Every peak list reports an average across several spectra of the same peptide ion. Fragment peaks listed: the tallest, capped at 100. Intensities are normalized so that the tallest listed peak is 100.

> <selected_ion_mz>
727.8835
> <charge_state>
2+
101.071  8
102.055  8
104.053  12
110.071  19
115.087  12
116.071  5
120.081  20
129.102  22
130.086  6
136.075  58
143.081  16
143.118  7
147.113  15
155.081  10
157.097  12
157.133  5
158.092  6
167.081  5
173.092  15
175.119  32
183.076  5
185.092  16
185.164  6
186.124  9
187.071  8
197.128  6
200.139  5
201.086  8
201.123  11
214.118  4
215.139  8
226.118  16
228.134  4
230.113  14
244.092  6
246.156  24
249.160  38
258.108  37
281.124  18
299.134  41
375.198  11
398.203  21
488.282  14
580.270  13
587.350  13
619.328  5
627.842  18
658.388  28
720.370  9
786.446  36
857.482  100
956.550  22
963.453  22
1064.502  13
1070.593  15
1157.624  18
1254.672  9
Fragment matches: 175.119 (y1 +R); 246.156 (y2 +A); 375.198 (y3 +E); 488.282 (y4 +I); 587.350 (y5 +V); 658.388 (y6 +A); 786.446 (y7 +Q); 857.482 (y8 +A); 956.550 (y9 +V); 1070.593 (y10 +N); 1157.624 (y11 +S); 1254.672 (y12 +P); 627.842 (y12 2+); 201.086 (b2 +EA); 158.092 (y1-NH3); 619.328 (y12-NH3 2+); 183.076 (b2-H2O); 580.270 (b6-H2O); 102.055 (a1); 173.092 (a2); 157.097 (int. PS-CO); 167.081 (int. PS-H2O); 185.092 (int. PS); 186.124 (int. NV-CO); 214.118 (int. NV); 281.124 (int. PSN-H2O); 299.134 (int. PSN); 398.203 (int. PSNV); 101.071 (Imm-Q)
Peptide call: EAPSNVAQAVIEAR
Confidence: 99%
Mods: none
Calculated mass: 1453.7525 Da
Protein: Elongation factor G (fusA, P0A6M8)
Residues: 689-702
Species: Escherichia coli
Residues the ladder does not order: E1-A2

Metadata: This one is from Escherichia coli. The method of fragmentation was HCD.